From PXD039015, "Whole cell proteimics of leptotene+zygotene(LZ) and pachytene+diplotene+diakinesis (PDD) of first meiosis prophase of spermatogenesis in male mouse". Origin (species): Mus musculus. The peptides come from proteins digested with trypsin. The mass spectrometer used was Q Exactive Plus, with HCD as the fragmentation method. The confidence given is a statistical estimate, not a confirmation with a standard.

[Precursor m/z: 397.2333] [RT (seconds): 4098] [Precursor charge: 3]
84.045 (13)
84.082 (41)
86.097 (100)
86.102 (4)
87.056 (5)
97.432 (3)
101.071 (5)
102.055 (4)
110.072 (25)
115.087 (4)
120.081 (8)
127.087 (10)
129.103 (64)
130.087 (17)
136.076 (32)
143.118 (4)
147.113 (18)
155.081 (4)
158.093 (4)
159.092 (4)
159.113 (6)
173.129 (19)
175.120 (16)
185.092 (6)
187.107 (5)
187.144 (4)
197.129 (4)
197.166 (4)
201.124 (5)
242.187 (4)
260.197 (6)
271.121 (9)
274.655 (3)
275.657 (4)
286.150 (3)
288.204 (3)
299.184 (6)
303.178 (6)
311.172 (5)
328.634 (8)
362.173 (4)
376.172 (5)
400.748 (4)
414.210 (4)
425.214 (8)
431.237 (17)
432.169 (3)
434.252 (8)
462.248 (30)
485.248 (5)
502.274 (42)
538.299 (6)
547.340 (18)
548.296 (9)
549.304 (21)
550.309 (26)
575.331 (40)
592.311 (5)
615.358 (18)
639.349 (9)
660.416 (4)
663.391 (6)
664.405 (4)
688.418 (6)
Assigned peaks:
- 175.120: y1 +R
- 303.178: y2 +Q
- 431.237: y3 +Q
- 502.274: y4 +A
- 615.358: y5 +L
- 299.184: b3 +RAA
- 462.248: b4 +Y
- 575.331: b5 +L
- 688.418: b6 +L
- 158.093: y1-NH3
- 286.150: y2-NH3
- 414.210: y3-NH3
- 485.248: y4-NH3
- 434.252: a4
- 547.340: a5
- 660.416: a6
- 84.045: imm(Q-NH3)
- 86.097: imm(L/I)
- 101.071: imm(Q)
- 136.076: imm(Y)
Candidates, best first:
#1 RAAYLLAQQR | 99%
Mods: none
Monoisotopic mass: 1188.6727 Da
Mass error: +4.5 ppm
Share of listed intensity explained: 47%
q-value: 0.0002
From protein: Germ cell nuclear acidic protein (Gcna, A0A1D9BZF0)
Measured neutral mass: 1188.678 Da
Order not shown by the fragments: R1-A3